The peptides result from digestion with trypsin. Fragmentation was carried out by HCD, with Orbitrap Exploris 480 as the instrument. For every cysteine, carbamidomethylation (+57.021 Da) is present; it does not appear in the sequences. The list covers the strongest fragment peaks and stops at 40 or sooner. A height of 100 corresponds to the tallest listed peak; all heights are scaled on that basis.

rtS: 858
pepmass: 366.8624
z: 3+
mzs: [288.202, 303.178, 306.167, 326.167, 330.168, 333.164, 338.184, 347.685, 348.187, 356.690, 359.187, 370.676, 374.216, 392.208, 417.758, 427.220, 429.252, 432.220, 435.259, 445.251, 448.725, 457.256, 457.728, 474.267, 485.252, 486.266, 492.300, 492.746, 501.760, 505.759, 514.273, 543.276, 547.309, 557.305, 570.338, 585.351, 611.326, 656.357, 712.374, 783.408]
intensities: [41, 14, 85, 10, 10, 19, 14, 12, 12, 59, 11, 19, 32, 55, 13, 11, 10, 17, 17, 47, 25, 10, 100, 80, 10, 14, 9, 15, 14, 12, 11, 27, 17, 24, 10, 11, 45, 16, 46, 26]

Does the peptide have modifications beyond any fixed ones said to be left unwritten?
No reportable modification.

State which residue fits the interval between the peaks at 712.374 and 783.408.
Between the peaks lies a gap of 71.034, matching alanine (A), for which the residue mass is 71.037.

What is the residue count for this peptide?
It contains 10 residues.

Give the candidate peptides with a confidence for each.
#1 ALMATHGELR: high

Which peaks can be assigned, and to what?
ion	m/z
y2	288.202
y5(2+)	306.167
y6-H2O(2+)	347.685
y6(2+)	356.690
y7(2+)	392.208
y8-H2O(2+)	448.725
y8(2+)	457.728
y4	474.267
y9-NH3(2+)	505.759
y9(2+)	514.273
y5	611.326
y6	712.374
y7	783.408
Apparently also in the isolation window: KLGDELAQAR/3 at m/z 367.54, with y3 374.216, y4 445.251, b5 543.276, b6 656.357